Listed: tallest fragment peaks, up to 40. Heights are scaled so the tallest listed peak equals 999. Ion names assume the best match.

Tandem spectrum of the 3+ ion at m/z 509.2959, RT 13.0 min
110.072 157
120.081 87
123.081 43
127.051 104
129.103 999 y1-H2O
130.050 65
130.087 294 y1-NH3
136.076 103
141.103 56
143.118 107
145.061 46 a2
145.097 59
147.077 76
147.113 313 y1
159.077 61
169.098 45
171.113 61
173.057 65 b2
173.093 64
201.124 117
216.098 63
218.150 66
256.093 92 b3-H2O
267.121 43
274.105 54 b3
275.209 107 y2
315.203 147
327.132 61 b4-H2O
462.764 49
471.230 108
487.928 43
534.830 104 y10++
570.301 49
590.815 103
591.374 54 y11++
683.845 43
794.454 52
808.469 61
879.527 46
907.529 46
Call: GDTAILARPADAVKK
Match confidence: high, 90%
Formula: C66H116N20O21; Precursor mass error: +2.3 ppm; Explained intensity: 51%; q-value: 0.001; Taxon: Nitrospira moscoviensis; Precursor neutral mass: 1524.866 Da

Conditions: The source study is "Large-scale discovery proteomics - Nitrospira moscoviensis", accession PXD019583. Organism(s): Nitrospira moscoviensis. Sample conditions: strain: M-1; genome: NZ_CP011801.1; material: cells; medium: NOB mineral salts medium with nitrite; setting: membrane bioreactor, steady state; extract: membrane protein fraction (DDM solubilised). Protease for the digest: trypsin. These spectra were measured on Q Exactive.